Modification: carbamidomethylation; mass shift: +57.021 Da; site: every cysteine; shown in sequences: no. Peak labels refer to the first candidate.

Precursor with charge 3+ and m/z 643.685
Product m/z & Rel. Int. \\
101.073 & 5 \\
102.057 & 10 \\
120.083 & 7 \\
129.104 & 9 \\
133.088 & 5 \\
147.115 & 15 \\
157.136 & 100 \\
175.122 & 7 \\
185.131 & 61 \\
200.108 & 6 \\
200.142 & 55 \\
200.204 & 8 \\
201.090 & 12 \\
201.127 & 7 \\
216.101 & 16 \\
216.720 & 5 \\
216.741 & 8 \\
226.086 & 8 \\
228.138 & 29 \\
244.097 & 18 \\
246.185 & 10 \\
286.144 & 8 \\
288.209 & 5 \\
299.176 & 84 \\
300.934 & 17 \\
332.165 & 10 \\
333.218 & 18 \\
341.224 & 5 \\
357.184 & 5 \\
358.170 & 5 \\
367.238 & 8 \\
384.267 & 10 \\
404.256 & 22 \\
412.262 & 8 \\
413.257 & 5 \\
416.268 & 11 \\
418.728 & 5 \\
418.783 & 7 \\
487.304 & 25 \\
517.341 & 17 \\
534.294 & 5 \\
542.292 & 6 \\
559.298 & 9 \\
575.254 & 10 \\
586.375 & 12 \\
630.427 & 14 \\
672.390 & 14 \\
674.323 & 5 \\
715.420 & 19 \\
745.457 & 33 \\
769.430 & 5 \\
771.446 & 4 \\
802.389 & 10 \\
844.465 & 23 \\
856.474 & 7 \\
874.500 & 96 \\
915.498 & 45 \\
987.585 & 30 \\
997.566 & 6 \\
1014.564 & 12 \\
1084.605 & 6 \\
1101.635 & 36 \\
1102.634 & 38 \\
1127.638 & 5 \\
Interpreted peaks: 915.50 [y8], 487.30 [y4], 844.47 [y7], 715.42 [y6], 244.10 [b2], 216.10 [a2], 586.38 [y5], 1014.56 [y9], 416.27 [y3], 575.25 [b5], 802.39 [b7], 102.06 [imm E], 332.17 [internal-PAY], 559.30 [internal-PAYVQ], 226.09 [b2-H2O], 175.12 [y1], 288.21 [y2], 101.07 [imm Q], 674.32 [b6], 341.22 [internal-VQL]
Shortlist:
1. NEPAYVQLVAEEVAQLR (0.99)
PTMs: none
Elemental formula: C85H137N23O28
Matched intensity: 24%
Backbone bonds with an ion: 13 of 16
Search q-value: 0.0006
Observed mass: 1928.033 Da
Order not shown by the fragments: N1-E2, P3-Y5
Likely also present: ALNIEDIIASVK, charge 2, m/z 643.38; its peaks: 147.12 [y1], 185.13 [b2], 246.19 [y2], 299.18 [b3], 333.22 [y3], 404.26 [y4], 412.26 [b4], 517.34 [y5], 630.43 [y6], 745.46 [y7], 874.50 [y8], 987.59 [y9], 1101.64 [y10]

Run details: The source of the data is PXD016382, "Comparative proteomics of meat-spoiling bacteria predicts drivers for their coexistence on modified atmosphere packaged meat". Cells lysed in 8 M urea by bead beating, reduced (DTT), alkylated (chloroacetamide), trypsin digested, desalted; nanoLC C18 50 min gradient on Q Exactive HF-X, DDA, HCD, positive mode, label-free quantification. Experimental condition: material: bacterial cells; medium: meat simulation medium; time: exponential growth phase. Proteolysis was carried out with trypsin. Spectra from Q Exactive HF-X, fragmentation method HCD.